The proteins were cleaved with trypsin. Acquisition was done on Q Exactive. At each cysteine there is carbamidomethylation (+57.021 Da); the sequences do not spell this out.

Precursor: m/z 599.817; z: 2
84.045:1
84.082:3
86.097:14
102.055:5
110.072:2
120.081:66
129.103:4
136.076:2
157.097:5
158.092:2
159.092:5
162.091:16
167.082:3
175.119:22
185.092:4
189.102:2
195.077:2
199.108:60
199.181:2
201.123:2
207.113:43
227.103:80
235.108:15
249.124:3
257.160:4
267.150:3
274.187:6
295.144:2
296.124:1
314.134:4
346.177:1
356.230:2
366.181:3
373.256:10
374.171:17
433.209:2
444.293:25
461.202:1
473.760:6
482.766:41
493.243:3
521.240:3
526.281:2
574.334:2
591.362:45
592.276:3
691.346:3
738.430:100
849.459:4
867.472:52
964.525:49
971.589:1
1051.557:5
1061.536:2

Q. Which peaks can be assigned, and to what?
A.
175.119 → y(1)
274.187 → y(2)
373.256 → y(3)
444.293 → y(4)
591.362 → y(5)
738.430 → y(6)
867.472 → y(7)
964.525 → y(8)
482.766 → y(8)^2
1051.557 → y(9)
526.281 → y(9)^2
235.108 → b(2)
461.202 → b(4)
158.092 → y(1)-NH3
257.160 → y(2)-NH3
356.230 → y(3)-NH3
574.334 → y(5)-NH3
849.459 → y(7)-H2O
473.760 → y(8)-H2O^2
207.113 → a(2)
433.209 → a(4)
157.097 → internal SP-CO
167.082 → internal SP-H2O
185.092 → internal SP
199.108 → internal PE-CO
227.103 → internal PE
267.150 → internal FF-CO
295.144 → internal FF
296.124 → internal SPE-H2O
314.134 → internal SPE
366.181 → internal FFA
374.171 → internal PEF
521.240 → internal PEFF
592.276 → internal PEFFA
691.346 → internal PEFFAV
84.045 → E-H2O immonium
102.055 → E immonium
120.081 → F immonium

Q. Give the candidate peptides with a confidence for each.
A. FSPEFFAVVR
Probability: 0.99

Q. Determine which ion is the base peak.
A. Assignment for m/z 738.430: y(6), i.e. the last 6 residues (FFAVVR), charge 1+.